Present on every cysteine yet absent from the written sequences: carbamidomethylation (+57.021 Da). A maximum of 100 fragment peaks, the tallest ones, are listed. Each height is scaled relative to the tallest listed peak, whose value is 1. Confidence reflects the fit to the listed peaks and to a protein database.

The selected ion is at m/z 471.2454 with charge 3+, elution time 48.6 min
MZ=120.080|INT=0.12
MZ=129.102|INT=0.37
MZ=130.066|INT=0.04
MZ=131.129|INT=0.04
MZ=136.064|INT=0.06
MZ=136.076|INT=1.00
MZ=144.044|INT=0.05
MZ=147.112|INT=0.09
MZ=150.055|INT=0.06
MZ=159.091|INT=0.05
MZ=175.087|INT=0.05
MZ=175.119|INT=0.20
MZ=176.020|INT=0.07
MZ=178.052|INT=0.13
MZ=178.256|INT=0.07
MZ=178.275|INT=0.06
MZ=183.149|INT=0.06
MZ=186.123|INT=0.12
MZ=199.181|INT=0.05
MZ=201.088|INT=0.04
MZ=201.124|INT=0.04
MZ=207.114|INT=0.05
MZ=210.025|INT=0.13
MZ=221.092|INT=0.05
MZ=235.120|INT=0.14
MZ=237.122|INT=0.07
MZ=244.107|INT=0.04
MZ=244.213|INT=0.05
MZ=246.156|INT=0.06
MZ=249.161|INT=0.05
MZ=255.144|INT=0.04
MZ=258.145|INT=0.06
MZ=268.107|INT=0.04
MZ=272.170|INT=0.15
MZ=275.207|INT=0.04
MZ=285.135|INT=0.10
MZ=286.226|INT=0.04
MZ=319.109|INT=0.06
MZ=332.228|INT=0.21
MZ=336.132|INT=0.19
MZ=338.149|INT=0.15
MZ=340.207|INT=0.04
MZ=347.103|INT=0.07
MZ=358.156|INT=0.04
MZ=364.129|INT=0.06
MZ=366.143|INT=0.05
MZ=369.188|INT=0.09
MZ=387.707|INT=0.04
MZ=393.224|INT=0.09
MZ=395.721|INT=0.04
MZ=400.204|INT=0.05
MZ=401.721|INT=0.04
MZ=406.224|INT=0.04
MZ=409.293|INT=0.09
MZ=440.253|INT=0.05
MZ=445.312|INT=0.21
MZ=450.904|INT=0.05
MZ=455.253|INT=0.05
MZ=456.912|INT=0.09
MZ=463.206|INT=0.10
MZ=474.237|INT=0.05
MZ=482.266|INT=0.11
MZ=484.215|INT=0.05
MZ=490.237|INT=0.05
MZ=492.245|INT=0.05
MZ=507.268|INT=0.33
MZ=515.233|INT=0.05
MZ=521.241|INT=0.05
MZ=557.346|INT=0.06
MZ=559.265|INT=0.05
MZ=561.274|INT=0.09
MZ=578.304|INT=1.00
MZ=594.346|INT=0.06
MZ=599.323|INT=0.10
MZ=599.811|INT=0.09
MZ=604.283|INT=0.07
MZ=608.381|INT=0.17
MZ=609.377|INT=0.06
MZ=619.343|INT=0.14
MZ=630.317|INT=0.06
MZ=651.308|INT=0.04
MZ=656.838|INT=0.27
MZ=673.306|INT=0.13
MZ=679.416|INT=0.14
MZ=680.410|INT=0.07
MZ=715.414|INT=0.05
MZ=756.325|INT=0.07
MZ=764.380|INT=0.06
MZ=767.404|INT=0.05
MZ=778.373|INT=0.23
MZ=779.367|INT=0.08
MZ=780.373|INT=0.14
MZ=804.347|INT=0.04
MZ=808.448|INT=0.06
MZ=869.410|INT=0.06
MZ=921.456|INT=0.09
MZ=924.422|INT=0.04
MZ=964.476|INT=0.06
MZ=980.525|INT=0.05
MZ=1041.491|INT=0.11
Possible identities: {"(carb)-MKETAEAYLGKK": "90%"}
Modified residues: carbamylation on the N-terminus | Chemical formula: C61H102N16O20S | Theoretical neutral mass: 1410.7177 Da | Share of listed intensity explained: 30% | Bond coverage: 10 of 11 | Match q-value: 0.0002 | Protein: Endoplasmic reticulum chaperone BiP (Hspa5, P20029) | Position in protein: 154-165 | Protein's organism: Mus musculus | Order taken from the database: K2-E3
Peaks accounted for:
mz,ion
136.08,imm(Y)
129.10,y1-18
445.31,y4
332.23,y3
608.38,y5
679.42,y6
619.34,y11^2
482.27,y9-17^2
285.14,b2-18
147.11,y1
604.28,b5
808.45,y7
440.25,y8^2
484.22,b8^2
980.53,y9
515.23,b4-18
804.35,b7
275.21,y2
395.72,y7-18^2
358.16,b6-18^2
340.21,y6^2

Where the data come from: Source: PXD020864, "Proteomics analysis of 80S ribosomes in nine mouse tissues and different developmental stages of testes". Sample source (organism): Mus musculus. Sample conditions: material: kidney; time: adult; extract: 80S ribosome (monosome) proteins. Digestion: trypsin. The instrument was Orbitrap Fusion Lumos, and the fragmentation method was HCD.